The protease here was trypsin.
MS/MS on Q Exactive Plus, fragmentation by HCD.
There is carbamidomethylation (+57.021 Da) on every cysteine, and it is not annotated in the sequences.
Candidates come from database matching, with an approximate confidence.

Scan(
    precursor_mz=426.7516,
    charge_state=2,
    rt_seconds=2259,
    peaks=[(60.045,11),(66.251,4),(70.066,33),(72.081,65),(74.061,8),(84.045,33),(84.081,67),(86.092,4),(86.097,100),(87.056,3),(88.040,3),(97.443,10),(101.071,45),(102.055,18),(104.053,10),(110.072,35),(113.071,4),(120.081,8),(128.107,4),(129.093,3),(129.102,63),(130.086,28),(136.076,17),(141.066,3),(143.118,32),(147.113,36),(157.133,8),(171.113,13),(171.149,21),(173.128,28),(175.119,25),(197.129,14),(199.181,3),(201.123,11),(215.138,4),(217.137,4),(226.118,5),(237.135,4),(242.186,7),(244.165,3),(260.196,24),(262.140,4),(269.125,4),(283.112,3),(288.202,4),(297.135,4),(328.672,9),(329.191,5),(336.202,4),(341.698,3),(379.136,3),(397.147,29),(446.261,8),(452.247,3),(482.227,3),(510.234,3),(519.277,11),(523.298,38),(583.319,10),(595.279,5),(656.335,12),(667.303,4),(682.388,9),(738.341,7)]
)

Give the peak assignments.
y1 147.113; y2 262.140; y4 446.261; y5 583.319; y6 682.388; y6(2+) 341.698; b2 171.113; y1-H2O 129.102; y1-NH3 130.086; a2 143.118; a3 242.186; int. VVH 336.202; immonium V 72.081; immonium K-NH3 84.081; immonium L/I 86.097; immonium D 88.040; immonium H 110.072

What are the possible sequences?
AVVHALDK (95%)

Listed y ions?
y1, y2, y4, y5 and y6.